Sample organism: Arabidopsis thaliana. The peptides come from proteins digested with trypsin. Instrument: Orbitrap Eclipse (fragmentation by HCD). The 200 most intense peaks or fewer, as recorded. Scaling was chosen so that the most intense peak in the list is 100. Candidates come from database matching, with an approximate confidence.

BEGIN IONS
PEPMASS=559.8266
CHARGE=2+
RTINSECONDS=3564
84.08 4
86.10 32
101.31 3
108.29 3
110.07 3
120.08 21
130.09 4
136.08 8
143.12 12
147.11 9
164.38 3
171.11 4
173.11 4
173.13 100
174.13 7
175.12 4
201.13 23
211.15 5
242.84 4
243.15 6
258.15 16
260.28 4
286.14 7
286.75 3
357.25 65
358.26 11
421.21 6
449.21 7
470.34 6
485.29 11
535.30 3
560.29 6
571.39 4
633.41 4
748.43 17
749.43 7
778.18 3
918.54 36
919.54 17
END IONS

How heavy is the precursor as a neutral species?
By the relation M = (m/z − 1.00728) × 2, M is 1117.639 Da.

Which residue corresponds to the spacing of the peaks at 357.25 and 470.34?
Subtraction gives 113.09, which matches the residue mass of leucine or isoleucine (L/I) (113.08).

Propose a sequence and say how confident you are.
SLGIDYIPLK (confidence 99%)

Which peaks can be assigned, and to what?
ion	m/z
imm(K-NH3)	84.08
imm(L/I)	86.10
y1-NH3	130.09
imm(Y)	136.08
int(LG-CO)	143.12
y1	147.11
int(LG)	171.11
a2	173.13
a2 iso1	174.13
b2	201.13
int(IP)	211.15
b3	258.15
int(GID)	286.14
y3	357.25
y3 iso1	358.26
int(GIDY)	449.21
y4	470.34
y5	633.41
y6	748.43
y8	918.54
y8 iso1	919.54

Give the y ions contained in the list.
y1, y3, y4, y5, y6 and y8.

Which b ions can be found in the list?
b2 and b3.